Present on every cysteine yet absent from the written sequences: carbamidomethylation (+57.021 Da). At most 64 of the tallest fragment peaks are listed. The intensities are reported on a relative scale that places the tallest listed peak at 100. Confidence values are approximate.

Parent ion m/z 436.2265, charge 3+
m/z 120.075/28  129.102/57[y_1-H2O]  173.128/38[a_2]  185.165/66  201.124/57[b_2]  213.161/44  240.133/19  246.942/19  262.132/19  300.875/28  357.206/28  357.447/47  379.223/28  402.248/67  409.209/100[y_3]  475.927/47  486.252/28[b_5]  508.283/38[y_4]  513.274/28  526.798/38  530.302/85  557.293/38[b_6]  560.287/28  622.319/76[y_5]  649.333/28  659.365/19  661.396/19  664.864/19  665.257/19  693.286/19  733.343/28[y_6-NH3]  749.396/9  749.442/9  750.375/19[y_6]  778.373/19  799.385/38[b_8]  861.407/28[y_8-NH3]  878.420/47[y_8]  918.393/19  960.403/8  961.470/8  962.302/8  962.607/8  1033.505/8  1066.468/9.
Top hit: TVEVGAQNVFDK
P(correct): 99%
Lower-ranked matches: none in contention
Modifications: none | Molecular formula: C57H91N15O20 | Monoisotopic mass: 1305.6565 Da | Error: +0.9 ppm | Bond coverage: 7 of 11 | Measured neutral mass: 1305.658 Da

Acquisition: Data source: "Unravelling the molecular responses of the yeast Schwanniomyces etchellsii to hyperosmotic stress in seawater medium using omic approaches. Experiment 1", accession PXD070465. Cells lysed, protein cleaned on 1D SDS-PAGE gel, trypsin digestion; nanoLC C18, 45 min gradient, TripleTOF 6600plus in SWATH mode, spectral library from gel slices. Sample details: organism: Schwanniomyces etchellsii; strain: CECT 11406; material: yeast cells. The proteins had been digested by trypsin. For these measurements the instrument was TripleTOF 6600+.